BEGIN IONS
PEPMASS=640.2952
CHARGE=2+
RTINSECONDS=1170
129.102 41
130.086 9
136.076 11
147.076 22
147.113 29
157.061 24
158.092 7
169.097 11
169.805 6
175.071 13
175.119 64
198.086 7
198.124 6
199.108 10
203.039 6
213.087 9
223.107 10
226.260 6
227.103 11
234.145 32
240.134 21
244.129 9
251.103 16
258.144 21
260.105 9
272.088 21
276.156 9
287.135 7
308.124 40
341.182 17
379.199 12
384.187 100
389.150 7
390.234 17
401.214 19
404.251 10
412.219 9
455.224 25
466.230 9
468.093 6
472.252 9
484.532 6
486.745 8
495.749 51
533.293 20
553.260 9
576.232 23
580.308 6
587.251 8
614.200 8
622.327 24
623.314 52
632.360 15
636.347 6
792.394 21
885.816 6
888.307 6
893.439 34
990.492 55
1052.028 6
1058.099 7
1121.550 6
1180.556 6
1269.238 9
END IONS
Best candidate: SSDPTC(cam)VEKEK, probability 99%
Mods: carbamidomethylation on C6; Molecular formula: C51H86N14O22S; Error: -0.3 ppm; Matched intensity: 38%; Source protein: Exportin-1 (XPO1, O14980)
Fragment assignments: 129.102 -> y1-H2O+; 130.086 -> y1-NH3+; 147.076 -> a2+; 147.113 -> y1+; 157.061 -> b2-H2O+; 175.071 -> b2+; 258.144 -> y2-H2O+; 272.088 -> b3-H2O+; 276.156 -> y2+; 389.150 -> int(C(cam)VE); 404.251 -> y3+; 486.745 -> y8-H2O++; 495.749 -> y8++; 533.293 -> y4+; 553.260 -> y9++; 587.251 -> int(PTC(cam)VE); 632.360 -> y5+; 792.394 -> y6+; 893.439 -> y7+; 990.492 -> y8+

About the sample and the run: The analysed material came from Homo sapiens. Sample details: clinical group: histologically normal; time: adult; material: ovary; extract: SDS-PAGE gel protein fractionation; method: gel fractionation, LTQ Orbitrap Elite; fraction: 08. Fragmentation technique: HCD.